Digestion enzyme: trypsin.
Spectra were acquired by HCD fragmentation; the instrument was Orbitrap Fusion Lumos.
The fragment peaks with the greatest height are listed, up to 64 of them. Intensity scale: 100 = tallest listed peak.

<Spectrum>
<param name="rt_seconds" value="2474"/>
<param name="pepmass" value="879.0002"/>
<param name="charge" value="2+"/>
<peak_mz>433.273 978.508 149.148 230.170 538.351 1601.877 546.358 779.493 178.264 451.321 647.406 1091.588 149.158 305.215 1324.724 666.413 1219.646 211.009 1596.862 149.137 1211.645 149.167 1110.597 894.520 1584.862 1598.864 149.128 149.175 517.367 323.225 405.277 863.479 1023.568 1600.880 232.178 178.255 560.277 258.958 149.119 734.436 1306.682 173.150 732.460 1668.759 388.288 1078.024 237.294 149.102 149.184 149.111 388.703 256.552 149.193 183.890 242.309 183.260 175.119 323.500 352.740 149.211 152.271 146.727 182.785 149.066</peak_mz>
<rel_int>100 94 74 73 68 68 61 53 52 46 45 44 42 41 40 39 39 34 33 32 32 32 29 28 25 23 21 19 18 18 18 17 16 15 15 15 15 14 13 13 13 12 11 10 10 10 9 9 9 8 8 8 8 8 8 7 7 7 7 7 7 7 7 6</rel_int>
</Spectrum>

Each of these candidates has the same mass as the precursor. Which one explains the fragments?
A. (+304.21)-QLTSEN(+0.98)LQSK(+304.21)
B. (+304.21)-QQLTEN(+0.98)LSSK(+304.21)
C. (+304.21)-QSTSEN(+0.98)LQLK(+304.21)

Choice A ((+304.21)-QLTSEN(+0.98)LQSK(+304.21)). Match counts for b and y ions: 18 for A, 6 for B and 4 for C.

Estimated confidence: 99%
Fragment assignments:
433.273,b1
978.508,b6
538.351,y2
546.358,b2
779.493,y4
451.321,y1
647.406,b3
1091.588,b7
305.215,tag ion
1324.724,y9
666.413,y3
1219.646,b8
1211.645,y8
1110.597,y7
894.520,y5
405.277,a1
863.479,b5
1023.568,y6
734.436,b4
1306.682,b9